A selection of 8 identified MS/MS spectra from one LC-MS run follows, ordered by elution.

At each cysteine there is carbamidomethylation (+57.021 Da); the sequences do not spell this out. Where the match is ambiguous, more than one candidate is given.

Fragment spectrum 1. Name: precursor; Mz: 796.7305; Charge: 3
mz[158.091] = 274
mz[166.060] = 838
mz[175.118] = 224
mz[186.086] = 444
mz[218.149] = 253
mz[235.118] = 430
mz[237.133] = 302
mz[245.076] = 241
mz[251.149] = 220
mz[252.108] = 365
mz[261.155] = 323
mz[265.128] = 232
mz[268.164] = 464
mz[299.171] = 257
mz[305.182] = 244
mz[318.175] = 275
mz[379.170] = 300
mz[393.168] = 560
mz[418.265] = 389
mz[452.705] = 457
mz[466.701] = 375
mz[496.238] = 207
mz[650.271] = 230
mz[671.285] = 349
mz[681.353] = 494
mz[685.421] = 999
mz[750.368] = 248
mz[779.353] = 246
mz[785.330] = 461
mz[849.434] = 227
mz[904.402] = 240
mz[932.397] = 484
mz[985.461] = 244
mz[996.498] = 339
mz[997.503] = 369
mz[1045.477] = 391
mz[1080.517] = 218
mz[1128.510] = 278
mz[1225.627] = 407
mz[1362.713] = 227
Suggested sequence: [Gln->pyro-Glu]-QTPHSHNFITQDGEKPAVISAK - 90%
Taxon: Flavobacterium johnsoniae
Peaks accounted for: 218.149 -> y2 +AK; 305.182 -> y3 +S; 418.265 -> y4 +I; 685.421 -> y7 +PAV; 671.285 -> b6; 785.330 -> b7 +N; 393.168 -> b7++; 932.397 -> b8 +F; 466.701 -> b8++; 1045.477 -> b9 +I; 1225.627 -> y12-NH3; 1128.510 -> b10-H2O; 904.402 -> a8; 268.164 -> int. PAV

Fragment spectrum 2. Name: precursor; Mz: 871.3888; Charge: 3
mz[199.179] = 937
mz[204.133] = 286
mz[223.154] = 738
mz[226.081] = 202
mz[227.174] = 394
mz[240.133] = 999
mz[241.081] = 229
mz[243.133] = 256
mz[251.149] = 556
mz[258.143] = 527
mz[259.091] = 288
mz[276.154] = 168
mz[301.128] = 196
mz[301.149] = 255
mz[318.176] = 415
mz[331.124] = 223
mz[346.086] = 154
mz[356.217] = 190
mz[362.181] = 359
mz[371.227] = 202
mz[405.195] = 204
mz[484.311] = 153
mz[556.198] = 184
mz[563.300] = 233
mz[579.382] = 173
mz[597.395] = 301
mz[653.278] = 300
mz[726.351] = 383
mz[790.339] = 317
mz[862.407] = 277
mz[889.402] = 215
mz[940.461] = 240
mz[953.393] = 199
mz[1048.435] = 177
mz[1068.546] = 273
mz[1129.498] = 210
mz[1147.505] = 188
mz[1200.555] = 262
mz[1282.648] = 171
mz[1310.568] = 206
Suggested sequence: LIEKIEEDDDVM[Oxidation]NVYHTM[Oxidation]KEE - 90%
Taxon: Flavobacterium johnsoniae
Peaks accounted for: 405.195 -> y3 +KEE; 653.278 -> y5 +TM[Oxidation]; 790.339 -> y6 +H; 953.393 -> y7 +Y; 227.174 -> b2 +LI; 356.217 -> b3 +E; 484.311 -> b4 +K; 597.395 -> b5 +I; 1200.555 -> b10; 259.091 -> y2-H2O; 889.402 -> y7-CH4SO; 579.382 -> b5-H2O; 199.179 -> a2; 346.086 -> int. DDD; 371.227 -> int. IEK

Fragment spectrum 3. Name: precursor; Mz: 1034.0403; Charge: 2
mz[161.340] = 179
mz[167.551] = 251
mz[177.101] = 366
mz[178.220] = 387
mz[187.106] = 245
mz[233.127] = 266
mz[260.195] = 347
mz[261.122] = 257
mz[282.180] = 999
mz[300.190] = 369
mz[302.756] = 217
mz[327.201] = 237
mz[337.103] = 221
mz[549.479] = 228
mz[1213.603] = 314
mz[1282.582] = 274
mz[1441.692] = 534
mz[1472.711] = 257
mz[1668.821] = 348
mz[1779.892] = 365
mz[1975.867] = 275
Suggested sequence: VSIVNINNGERFETYAIK - 90%
Taxon: Flavobacterium johnsoniae
Peaks accounted for: 260.195 -> y2 +IK; 1213.603 -> y10; 1441.692 -> y12 +NN; 1668.821 -> y14 +NI; 187.106 -> b2 +VS; 300.190 -> b3 +I; 282.180 -> b3-H2O; 327.201 -> int. IVN

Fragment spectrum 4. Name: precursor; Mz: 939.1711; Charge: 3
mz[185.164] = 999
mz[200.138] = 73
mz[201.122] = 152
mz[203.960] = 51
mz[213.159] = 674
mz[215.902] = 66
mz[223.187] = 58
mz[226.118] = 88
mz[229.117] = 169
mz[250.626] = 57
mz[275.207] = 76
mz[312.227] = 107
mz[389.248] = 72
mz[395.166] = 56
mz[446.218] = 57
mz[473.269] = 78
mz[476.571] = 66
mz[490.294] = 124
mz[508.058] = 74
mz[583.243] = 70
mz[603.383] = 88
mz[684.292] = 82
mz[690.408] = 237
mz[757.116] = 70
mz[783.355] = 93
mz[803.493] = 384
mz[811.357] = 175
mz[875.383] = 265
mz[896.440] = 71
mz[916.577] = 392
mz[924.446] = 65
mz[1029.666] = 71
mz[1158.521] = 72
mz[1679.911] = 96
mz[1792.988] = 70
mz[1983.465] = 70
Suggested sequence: VIVESTGEAHISSTFNNIIISLTNKK - 90%
Taxon: Flavobacterium johnsoniae
Peaks accounted for: 275.207 -> y2 +KK; 389.248 -> y3 +N; 490.294 -> y4 +T; 603.383 -> y5 +L; 690.408 -> y6 +S; 803.493 -> y7 +I; 916.577 -> y8 +I; 1029.666 -> y9 +I; 1679.911 -> y15; 1792.988 -> y16 +I; 213.159 -> b2 +VI; 312.227 -> b3 +V; 473.269 -> y4-NH3; 185.164 -> a2; 201.122 -> int. IS; 229.117 -> int. VE; 395.166 -> int. GEAH

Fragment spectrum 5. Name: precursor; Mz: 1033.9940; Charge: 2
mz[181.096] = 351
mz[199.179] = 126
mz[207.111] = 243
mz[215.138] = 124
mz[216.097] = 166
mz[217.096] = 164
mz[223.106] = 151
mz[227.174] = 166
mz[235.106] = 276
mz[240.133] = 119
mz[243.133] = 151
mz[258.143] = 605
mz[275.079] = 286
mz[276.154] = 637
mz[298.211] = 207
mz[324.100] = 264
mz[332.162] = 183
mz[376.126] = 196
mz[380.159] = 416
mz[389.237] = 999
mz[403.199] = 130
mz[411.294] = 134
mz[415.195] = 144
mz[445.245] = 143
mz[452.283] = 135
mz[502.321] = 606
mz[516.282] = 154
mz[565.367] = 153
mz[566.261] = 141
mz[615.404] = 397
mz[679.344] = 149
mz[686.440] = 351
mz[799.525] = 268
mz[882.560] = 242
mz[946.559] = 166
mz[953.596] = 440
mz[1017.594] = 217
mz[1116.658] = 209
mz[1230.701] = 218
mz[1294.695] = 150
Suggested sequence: FSYCNTNYAM[Oxidation]LALIIEK - 99%
Taxon: Flavobacterium johnsoniae
Peaks accounted for: 276.154 -> y2 +EK; 389.237 -> y3 +I; 502.321 -> y4 +I; 615.404 -> y5 +L; 686.440 -> y6 +A; 799.525 -> y7 +L; 946.559 -> y8 +M[Oxidation]; 1017.594 -> y9 +A; 1294.695 -> y11 +NY; 235.106 -> b2 +FS; 258.143 -> y2-H2O; 882.560 -> y8-CH4SO; 953.596 -> y9-CH4SO; 1116.658 -> y10-CH4SO; 1230.701 -> y11-CH4SO; 217.096 -> b2-H2O; 380.159 -> b3-H2O; 207.111 -> a2; 199.179 -> int. LI-CO; 215.138 -> int. IE-CO; 216.097 -> int. NT; 227.174 -> int. LI; 243.133 -> int. IE; 275.079 -> int. CN; 298.211 -> int. LAL; 324.100 -> int. YC; 332.162 -> int. AM[Oxidation]L; 376.126 -> int. CNT; 403.199 -> int. AM[Oxidation]LA; 411.294 -> int. LALI; 445.245 -> int. M[Oxidation]LAL

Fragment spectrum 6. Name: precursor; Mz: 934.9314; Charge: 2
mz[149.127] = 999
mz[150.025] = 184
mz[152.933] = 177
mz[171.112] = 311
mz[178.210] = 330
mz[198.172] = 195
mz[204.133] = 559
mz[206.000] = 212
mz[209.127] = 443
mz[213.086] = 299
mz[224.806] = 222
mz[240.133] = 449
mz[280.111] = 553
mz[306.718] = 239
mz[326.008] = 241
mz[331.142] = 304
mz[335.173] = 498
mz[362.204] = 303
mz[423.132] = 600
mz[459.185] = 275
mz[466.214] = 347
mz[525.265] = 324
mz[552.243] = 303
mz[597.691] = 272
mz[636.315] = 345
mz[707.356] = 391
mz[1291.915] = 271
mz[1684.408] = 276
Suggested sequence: AVCFDGQAEAIAGIMMGK - 90%
Taxon: Flavobacterium johnsoniae
Peaks accounted for: 204.133 -> y2 +GK; 335.173 -> y3 +M; 466.214 -> y4 +M; 636.315 -> y6 +GI; 707.356 -> y7 +A; 171.112 -> b2 +AV; 331.142 -> b3 +C; 423.132 -> int. CFD

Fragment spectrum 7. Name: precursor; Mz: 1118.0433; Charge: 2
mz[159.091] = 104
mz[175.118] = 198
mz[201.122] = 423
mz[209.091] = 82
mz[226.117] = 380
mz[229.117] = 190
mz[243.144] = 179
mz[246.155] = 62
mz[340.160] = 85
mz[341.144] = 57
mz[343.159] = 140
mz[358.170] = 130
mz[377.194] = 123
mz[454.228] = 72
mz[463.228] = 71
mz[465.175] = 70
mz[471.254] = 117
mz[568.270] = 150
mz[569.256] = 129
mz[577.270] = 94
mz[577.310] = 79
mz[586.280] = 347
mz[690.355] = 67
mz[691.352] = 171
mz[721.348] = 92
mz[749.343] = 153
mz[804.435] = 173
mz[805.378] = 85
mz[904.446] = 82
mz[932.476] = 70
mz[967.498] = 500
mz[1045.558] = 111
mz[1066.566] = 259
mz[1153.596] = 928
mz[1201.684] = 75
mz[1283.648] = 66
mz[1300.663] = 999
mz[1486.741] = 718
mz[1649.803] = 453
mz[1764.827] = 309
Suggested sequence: DLNKDYWFSVYLNSIMAR - 99%
Taxon: Flavobacterium johnsoniae
Peaks accounted for: 175.118 -> y1 +R; 246.155 -> y2 +A; 377.194 -> y3 +M; 577.310 -> y5 +SI; 691.352 -> y6 +N; 804.435 -> y7 +L; 967.498 -> y8 +Y; 1066.566 -> y9 +V; 1153.596 -> y10 +S; 1300.663 -> y11 +F; 1486.741 -> y12 +W; 1649.803 -> y13 +Y; 1764.827 -> y14 +D; 229.117 -> b2 +DL; 343.159 -> b3 +N; 471.254 -> b4 +K; 586.280 -> b5 +D; 749.343 -> b6 +Y; 1283.648 -> y11-NH3; 454.228 -> b4-NH3; 568.270 -> b5-H2O; 569.256 -> b5-NH3; 201.122 -> a2; 721.348 -> a6; 243.144 -> int. NK; 358.170 -> int. NKD; 465.175 -> int. DYW; 159.091 -> W immonium

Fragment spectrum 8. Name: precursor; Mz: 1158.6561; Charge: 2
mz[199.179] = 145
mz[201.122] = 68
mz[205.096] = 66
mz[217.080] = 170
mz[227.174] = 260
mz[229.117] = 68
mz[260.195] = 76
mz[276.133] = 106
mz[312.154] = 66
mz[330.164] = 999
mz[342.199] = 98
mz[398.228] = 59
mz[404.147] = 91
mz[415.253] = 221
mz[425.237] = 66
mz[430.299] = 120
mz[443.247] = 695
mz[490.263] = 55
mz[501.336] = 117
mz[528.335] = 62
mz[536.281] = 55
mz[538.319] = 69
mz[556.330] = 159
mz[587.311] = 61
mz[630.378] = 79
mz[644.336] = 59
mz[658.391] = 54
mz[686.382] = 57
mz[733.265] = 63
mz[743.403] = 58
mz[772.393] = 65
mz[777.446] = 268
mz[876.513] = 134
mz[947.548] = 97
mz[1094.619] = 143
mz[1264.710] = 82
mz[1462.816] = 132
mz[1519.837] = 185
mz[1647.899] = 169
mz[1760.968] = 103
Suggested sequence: TDILIIGAGPTGLFAVFEAGLLK - 99%
Taxon: Flavobacterium johnsoniae
Peaks accounted for: 260.195 -> y2 +LK; 430.299 -> y4 +GL; 501.336 -> y5 +A; 630.378 -> y6 +E; 777.446 -> y7 +F; 876.513 -> y8 +V; 947.548 -> y9 +A; 1094.619 -> y10 +F; 1264.710 -> y12 +GL; 1462.816 -> y14 +PT; 1519.837 -> y15 +G; 1647.899 -> y17 +GA; 1760.968 -> y18 +I; 217.080 -> b2 +TD; 330.164 -> b3 +I; 443.247 -> b4 +L; 556.330 -> b5 +I; 312.154 -> b3-H2O; 425.237 -> b4-H2O; 538.319 -> b5-H2O; 415.253 -> a4; 528.335 -> a5; 199.179 -> int. IL-CO; 201.122 -> int. DI-CO; 227.174 -> int. IL; 229.117 -> int. DI; 342.199 -> int. DIL; 587.311 -> int. PTGLFA

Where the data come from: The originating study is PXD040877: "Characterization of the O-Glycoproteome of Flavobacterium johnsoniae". Taxonomy: Flavobacterium johnsoniae UW101. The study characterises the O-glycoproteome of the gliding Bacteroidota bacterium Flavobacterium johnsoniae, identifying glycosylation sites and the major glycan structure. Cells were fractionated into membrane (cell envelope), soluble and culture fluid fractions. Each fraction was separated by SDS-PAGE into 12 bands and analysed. Sample details: strain: UW101; material: soluble fraction; extract: SDS-PAGE gel bands, trypsin digest. enzyme=trypsin. Run on Orbitrap Fusion Lumos.